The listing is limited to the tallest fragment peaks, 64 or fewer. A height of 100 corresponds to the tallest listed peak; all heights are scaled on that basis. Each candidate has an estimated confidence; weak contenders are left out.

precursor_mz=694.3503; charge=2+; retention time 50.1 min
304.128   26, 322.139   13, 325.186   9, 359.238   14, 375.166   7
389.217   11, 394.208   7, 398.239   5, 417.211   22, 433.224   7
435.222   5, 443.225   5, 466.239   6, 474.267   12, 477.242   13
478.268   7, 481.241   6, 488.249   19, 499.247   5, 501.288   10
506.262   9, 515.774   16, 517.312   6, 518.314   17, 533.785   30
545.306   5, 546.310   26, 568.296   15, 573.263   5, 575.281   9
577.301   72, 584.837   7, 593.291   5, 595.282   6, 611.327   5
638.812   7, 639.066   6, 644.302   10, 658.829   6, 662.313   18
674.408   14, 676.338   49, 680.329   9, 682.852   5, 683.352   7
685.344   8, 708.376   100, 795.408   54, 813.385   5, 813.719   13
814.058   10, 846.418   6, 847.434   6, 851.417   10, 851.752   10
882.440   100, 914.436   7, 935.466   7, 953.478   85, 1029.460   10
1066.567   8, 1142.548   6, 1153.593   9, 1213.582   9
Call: AYSIASSPHDLAR
Posterior probability: 99%
Other candidates: none found
Mods: none; Monoisotopic mass: 1386.6892 Da; Mass error: -2.3 ppm; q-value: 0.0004
Peak labels:
- 359.24: y3
- 474.27: y4
- 611.33: y5
- 708.38: y6
- 795.41: y7
- 882.44: y8
- 953.48: y9
- 477.24: y9++
- 1066.57: y10
- 533.79: y10++
- 1153.59: y11
- 577.30: y11++
- 658.83: y12++
- 322.14: b3
- 435.22: b4
- 506.26: b5
- 593.29: b6
- 680.33: b7
- 914.44: b9
- 1029.46: b10
- 1142.55: b11
- 1213.58: b12
- 935.47: y9-H2O
- 568.30: y11-H2O++
- 304.13: b3-H2O
- 417.21: b4-H2O
- 488.25: b5-H2O
- 575.28: b6-H2O
- 662.31: b7-H2O
- 478.27: a5
- 685.34: parent-H2O++

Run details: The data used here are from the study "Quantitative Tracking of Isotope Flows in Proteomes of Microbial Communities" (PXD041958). Peptides were produced with trypsin as the protease. Spectra were acquired by CID fragmentation; the instrument was LTQ Orbitrap Velos.